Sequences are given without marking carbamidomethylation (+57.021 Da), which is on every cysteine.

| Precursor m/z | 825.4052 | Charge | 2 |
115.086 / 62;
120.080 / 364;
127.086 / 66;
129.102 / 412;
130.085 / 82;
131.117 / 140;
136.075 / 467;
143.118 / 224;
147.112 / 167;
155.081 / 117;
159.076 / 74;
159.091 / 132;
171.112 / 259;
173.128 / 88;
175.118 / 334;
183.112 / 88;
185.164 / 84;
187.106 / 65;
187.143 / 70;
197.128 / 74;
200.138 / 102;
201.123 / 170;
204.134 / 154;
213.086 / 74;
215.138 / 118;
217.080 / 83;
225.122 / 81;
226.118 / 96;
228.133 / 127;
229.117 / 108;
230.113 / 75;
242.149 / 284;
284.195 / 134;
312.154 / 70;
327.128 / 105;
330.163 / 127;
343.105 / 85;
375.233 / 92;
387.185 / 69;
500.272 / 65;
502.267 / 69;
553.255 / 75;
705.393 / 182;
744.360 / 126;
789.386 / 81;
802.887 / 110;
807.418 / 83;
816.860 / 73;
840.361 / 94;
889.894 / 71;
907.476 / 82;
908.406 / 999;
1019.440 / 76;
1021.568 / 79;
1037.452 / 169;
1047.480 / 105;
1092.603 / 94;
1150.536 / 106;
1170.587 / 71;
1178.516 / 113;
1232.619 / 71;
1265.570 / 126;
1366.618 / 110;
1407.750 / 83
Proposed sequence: AVLTDLEPGTM[Dioxidation]DSIR (85%)
Modified residues: dioxidation on M11
Precursor mass error: -1.2 ppm
Explained intensity: 33%
Cleavages seen: 8 of 14
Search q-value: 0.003
Measured neutral mass: 1648.796 Da
Order not fixed by the main ion series: A1-V2, P8-D12, S13-I14
Annotated peaks: 175.118 [y1], 375.233 [y3], 908.406 [y8], 1037.452 [y9], 1150.536 [y10], 1265.570 [y11], 1366.618 [y12], 171.112 [b2], 284.195 [b3], 500.272 [b5], 1019.440 [y9-H2O], 143.118 [a2], 312.154 [internal LTD-H2O], 330.163 [internal LTD]

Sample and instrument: Organism(s): Phaeodactylum tricornutum. Cells grown in Mf medium, then 3 days iron-deficient ± 1 µM Ga(III)-DFCH; sonication with digitonin, acetone precipitation, trypsin digestion, ZipTip desalting; nanoLC C18 50 cm, 2 h gradient, Q Exactive Plus, HCD Top20 DDA. The sample: material: cells. The digest was prepared with trypsin. Acquisition was done on Q Exactive Plus.